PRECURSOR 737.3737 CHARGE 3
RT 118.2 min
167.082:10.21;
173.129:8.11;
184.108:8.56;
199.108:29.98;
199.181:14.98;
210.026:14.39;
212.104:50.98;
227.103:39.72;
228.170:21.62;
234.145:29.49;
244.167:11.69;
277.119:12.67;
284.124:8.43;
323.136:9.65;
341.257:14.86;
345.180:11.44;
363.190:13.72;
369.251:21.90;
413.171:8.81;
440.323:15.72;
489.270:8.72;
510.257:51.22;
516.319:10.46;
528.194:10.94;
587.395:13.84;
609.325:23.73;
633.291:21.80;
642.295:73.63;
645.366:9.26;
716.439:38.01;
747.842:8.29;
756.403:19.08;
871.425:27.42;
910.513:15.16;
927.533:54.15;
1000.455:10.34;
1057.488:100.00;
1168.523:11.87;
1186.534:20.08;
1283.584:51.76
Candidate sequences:
  VKIVFEPNPEGEDFVFESK [toss-up]
  VKLVFEPNPEGEDFVFESK [toss-up]
The sequence fits with Ile and with Leu.
Neutral mass: 2209.099 Da
Peaks accounted for for the leading candidate: y2 234.15 | y3 363.19 | y4 510.26 | y5 609.33 | y6 756.40 | y7 871.43 | y8 1000.46 | y9 1057.49 | y10 1186.53 | y11 1283.58 | y11++ 642.30 | y13++ 747.84 | b2 228.17 | b3 341.26 | b4 440.32 | b5 587.40 | b6 716.44 | b8 927.53 | y3-H2O 345.18 | y10-H2O 1168.52 | y11-H2O++ 633.29 | b8-NH3 910.51 | PN-CO internal 184.11 | EP-CO internal 199.11 | PN internal 212.10 | EP internal 227.10 | FE internal 277.12 | PEG internal 284.12 | PEGE internal 413.17 | IVFE internal 489.27 | PEGED internal 528.19

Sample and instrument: The peptides come from proteins digested with trypsin. The instrument was Q Exactive.